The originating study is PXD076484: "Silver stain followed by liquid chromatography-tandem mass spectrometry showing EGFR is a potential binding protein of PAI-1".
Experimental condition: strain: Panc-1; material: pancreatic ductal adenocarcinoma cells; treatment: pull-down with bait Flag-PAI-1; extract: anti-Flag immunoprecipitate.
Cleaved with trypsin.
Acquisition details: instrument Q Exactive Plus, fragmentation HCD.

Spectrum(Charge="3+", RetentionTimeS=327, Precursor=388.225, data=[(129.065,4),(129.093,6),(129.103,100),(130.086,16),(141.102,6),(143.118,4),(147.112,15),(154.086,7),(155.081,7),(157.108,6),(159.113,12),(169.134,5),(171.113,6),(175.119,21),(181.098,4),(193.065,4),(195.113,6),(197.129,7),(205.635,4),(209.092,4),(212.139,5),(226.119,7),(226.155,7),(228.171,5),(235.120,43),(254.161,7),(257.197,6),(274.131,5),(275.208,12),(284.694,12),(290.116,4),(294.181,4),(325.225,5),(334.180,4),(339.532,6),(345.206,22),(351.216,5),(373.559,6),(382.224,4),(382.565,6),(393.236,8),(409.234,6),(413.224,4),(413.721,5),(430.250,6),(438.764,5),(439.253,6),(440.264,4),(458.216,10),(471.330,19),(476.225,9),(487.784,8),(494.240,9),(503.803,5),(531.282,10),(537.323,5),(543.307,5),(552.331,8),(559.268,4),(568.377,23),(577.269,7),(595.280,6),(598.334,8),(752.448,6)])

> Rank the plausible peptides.
#1 HPTGTTPPVKK [99%]

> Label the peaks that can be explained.
y1-H2O = 129.103 | y1-NH3 = 130.086 | y1 = 147.112 | b2 = 235.120 | y2-H2O = 257.197 | y2 = 275.208 | y5++ = 284.694 | int. PPV = 294.181 | int. PVK = 325.225 | parent-H2O+++ = 382.224 | y4 = 471.330 | b5-H2O = 476.225 | b5 = 494.240 | y5 = 568.377 | b6-H2O = 577.269 | b6 = 595.280

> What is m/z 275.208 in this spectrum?
The peak at m/z 275.208 is the ion y2, which here means the last 2 residues (KK), charge 1+.